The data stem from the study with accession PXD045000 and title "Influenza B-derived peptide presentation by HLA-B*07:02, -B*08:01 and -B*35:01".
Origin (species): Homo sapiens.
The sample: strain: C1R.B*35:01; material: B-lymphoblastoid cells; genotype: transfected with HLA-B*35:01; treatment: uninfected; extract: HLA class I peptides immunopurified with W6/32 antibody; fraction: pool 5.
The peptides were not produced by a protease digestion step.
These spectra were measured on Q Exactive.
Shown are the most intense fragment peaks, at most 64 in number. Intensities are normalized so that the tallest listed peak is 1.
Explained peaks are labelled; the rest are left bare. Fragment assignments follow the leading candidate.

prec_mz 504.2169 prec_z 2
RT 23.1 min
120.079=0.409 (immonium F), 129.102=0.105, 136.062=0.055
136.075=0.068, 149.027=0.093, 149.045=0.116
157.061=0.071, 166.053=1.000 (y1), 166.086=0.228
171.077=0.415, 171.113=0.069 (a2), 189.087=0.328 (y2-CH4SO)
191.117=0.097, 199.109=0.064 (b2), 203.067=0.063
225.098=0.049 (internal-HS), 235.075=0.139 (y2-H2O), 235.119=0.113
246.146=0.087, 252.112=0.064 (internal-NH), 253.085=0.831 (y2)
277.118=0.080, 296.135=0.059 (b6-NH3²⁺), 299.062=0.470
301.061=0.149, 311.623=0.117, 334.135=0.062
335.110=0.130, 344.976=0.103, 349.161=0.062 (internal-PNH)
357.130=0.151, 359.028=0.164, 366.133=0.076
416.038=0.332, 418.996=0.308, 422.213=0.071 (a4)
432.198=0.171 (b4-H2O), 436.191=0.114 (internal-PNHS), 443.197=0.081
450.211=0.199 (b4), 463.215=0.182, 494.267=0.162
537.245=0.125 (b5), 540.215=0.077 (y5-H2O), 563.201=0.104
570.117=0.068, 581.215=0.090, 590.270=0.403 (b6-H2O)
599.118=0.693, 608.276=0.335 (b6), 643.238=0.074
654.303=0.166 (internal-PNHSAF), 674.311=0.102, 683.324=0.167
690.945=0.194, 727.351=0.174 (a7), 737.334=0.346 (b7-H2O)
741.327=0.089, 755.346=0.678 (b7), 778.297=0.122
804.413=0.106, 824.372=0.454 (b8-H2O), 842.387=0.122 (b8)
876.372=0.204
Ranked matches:
1. TPNHSAFSM(ox) 99%
Theoretical neutral mass: 1006.4178 Da; Precursor error: +1.4 ppm; Explained intensity: 52%; Species: Homo sapiens; Precursor neutral mass: 1006.419 Da